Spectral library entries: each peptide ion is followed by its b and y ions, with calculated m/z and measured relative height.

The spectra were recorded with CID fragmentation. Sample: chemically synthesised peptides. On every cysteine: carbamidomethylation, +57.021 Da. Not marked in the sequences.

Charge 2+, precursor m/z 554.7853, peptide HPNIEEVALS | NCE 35
219.134	2 (y2+)
235.119	1 (b2+)
290.171	1 (y3+)
296.148	1 (b5++)
389.239	1 (y4+)
410.203	1 (b7++)
445.722	30 (b8++)
462.246	1 (b4+)
502.264	100 (b9++)
518.282	1 (y5+)
591.289	1 (b5+)
647.325	1 (y6+)
720.331	1 (b6+)
760.409	1 (y7+)
819.400	4 (b7+)
874.452	1 (y8+)
890.437	21 (b8+)
971.504	1 (y9+)
1003.521	1 (b9+)

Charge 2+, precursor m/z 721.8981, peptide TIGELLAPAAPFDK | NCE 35
215.139	5 (b2+)
262.140	2 (y2+)
272.160	2 (b3+)
373.198	2 (y7++)
401.203	5 (b4+)
409.208	2 (y3+)
465.258	2 (y9++)
506.261	32 (y4+)
514.287	10 (b5+)
577.298	12 (y5+)
586.322	12 (y11++)
614.832	9 (y12++)
627.371	24 (b6+)
648.335	9 (y6+)
671.374	19 (y13++)
698.408	55 (b7+)
745.388	100 (y7+)
816.425	69 (y8+)
866.498	7 (b9+)
929.509	33 (y9+)
937.535	23 (b10+)
1034.588	3 (b11+)
1042.593	14 (y10+)
1171.636	2 (y11+)
1181.656	1 (b12+)
1228.657	18 (y12+)
1296.683	3 (b13+)

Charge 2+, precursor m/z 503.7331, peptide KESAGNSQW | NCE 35
205.097	44 (y1+)
237.121	1 (b5++)
258.145	4 (b2+)
294.143	1 (b6++)
333.156	6 (y2+)
337.659	2 (b7++)
345.177	7 (b3+)
401.688	6 (b8++)
416.214	12 (b4+)
420.188	16 (y3+)
473.235	5 (b5+)
534.231	2 (y4+)
587.278	18 (b6+)
591.252	8 (y5+)
662.289	6 (y6+)
674.310	11 (b7+)
749.321	7 (y7+)
802.369	100 (b8+)
878.364	1 (y8+)

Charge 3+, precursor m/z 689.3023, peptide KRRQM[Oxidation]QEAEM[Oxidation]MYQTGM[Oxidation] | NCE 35
221.156	1 (b3++)
223.075	6 (y2+)
285.185	1 (b4++)
285.203	1 (b2+)
324.122	10 (y3+)
358.703	1 (b5++)
422.732	1 (b6++)
441.304	1 (b3+)
452.181	2 (y4+)
487.253	2 (b7++)
522.772	4 (b8++)
569.363	2 (b4+)
587.293	10 (b9++)
615.244	10 (y5+)
660.811	2 (b10++)
716.398	1 (b5+)
726.331	16 (b11++)
746.285	1 (y6+)
807.863	25 (b12++)
844.457	1 (b6+)
871.892	100 (b13++)
891.352	6 (y14++)
893.320	3 (y7+)
922.416	22 (b14++)
950.927	86 (b15++)
969.402	3 (y15++)
973.500	1 (b7+)
1022.363	1 (y8+)
1044.537	1 (b8+)
1093.400	1 (y9+)
1173.579	1 (b9+)
1222.443	1 (y10+)

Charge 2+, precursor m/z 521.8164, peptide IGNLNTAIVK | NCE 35
147.113	1 (y1+)
171.113	9 (b2+)
246.181	24 (y2+)
266.179	1 (y5++)
285.156	32 (b3+)
323.200	1 (y6++)
359.265	14 (y3+)
379.742	2 (y7++)
398.240	23 (b4+)
430.302	14 (y4+)
436.764	32 (y8++)
465.274	5 (y9++)
531.350	18 (y5+)
613.330	2 (b6+)
645.393	100 (y6+)
684.367	4 (b7+)
758.477	33 (y7+)
797.452	11 (b8+)
872.520	39 (y8+)
896.520	14 (b9+)
929.541	44 (y9+)

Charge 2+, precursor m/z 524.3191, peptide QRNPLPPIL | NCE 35
245.186	1 (y2+)
248.635	1 (b4++)
285.167	1 (b2+)
305.177	1 (b5++)
342.239	3 (y3+)
353.703	2 (b6++)
399.210	1 (b3+)
402.230	3 (b7++)
439.292	100 (y4+)
458.772	53 (b8++)
460.290	1 (y8++)
496.263	1 (b4+)
552.376	1 (y5+)
609.347	92 (b5+)
649.428	1 (y6+)
706.399	3 (b6+)
763.471	1 (y7+)
803.452	1 (b7+)
916.536	1 (b8+)
919.572	1 (y8+)

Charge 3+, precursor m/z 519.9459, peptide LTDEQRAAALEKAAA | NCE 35
161.092	1 (y2+)
215.139	6 (b2+)
232.129	1 (y3+)
245.137	1 (y5++)
301.679	2 (y6++)
330.166	1 (b3+)
337.198	1 (y7++)
360.224	2 (y4+)
372.188	2 (b6++)
372.716	2 (y8++)
407.706	3 (b7++)
408.235	1 (y9++)
443.225	11 (b8++)
459.209	1 (b4+)
478.743	6 (b9++)
486.285	2 (y10++)
489.267	9 (y5+)
535.285	3 (b10++)
550.315	5 (y11++)
587.267	1 (b5+)
599.807	2 (b11++)
602.351	11 (y6+)
614.836	5 (y12++)
663.854	2 (b12++)
672.349	100 (y13++)
673.388	31 (y7+)
699.373	2 (b13++)
722.873	27 (y14++)
734.891	11 (b14++)
743.368	1 (b6+)
744.425	3 (y8+)
814.405	1 (b7+)
815.462	1 (y9+)
885.442	1 (b8+)
956.480	2 (b9+)
1069.564	1 (b10+)
1198.606	1 (b11+)